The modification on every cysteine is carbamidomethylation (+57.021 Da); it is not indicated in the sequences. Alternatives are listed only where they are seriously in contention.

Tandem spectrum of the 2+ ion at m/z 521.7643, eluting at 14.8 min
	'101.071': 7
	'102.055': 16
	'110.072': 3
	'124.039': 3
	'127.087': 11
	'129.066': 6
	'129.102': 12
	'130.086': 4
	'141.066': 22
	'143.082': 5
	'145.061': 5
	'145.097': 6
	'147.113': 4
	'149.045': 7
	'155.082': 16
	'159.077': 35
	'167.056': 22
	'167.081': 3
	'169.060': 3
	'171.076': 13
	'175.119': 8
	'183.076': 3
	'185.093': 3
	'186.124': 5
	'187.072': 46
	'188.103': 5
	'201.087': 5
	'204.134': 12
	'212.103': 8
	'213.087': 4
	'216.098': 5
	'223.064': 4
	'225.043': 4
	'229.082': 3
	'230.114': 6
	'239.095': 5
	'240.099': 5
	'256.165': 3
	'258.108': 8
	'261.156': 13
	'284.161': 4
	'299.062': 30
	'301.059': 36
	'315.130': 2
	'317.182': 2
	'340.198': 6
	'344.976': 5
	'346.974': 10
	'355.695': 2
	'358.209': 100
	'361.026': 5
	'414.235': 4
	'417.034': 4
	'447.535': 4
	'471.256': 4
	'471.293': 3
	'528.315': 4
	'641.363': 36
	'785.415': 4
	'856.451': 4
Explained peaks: 147.11 (y1 +K); 204.13 (y2 +G); 261.16 (y3 +G); 358.21 (y4 +P); 471.29 (y5 +I); 528.32 (y6 +G); 641.36 (y7 +P(ox)); 785.42 (y9 +GS); 856.45 (y10 +A); 187.07 (b2 +GE); 258.11 (b3 +A); 315.13 (b4 +G); 129.10 (y1-H2O); 130.09 (y1-NH3); 186.12 (y2-H2O); 340.20 (y4-H2O); 355.70 (y8-H2O++); 169.06 (b2-H2O); 240.10 (b3-H2O); 159.08 (a2); 230.11 (a3); 101.07 (internal-AG-CO); 127.09 (internal-PG-CO); 129.07 (internal-AG); 143.08 (internal-P(ox)G-CO); 145.06 (internal-GS); 155.08 (internal-PG); 171.08 (internal-P(ox)G); 183.08 (internal-EA-H2O); 201.09 (internal-EA); 212.10 (internal-PGG); 216.10 (internal-AGS); 284.16 (internal-P(ox)GI); 102.06 (E immonium)
Potential peptides:
1. GEAGSP(ox)GIPGGK, 0.90
Molecular formula: C43H71N13O17
Precursor mass error: +4.8 ppm
Share of listed intensity explained: 67%
Bond coverage: 10 of 11
Source protein: Collagen type III alpha 1 chain (COL3A1, A0A9L0T3T3)
Residues: 660-671
Taxon: Equus caballus
Neutral mass: 1041.514 Da
Order not shown by the fragments: G1-E2

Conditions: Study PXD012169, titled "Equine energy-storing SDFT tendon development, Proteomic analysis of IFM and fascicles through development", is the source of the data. Source organism: Equus caballus. Experimental condition: material: superficial digital flexor tendon interfascicular matrix; time: 1-2 years. The digesting enzyme was trypsin. For these measurements the instrument was Q Exactive.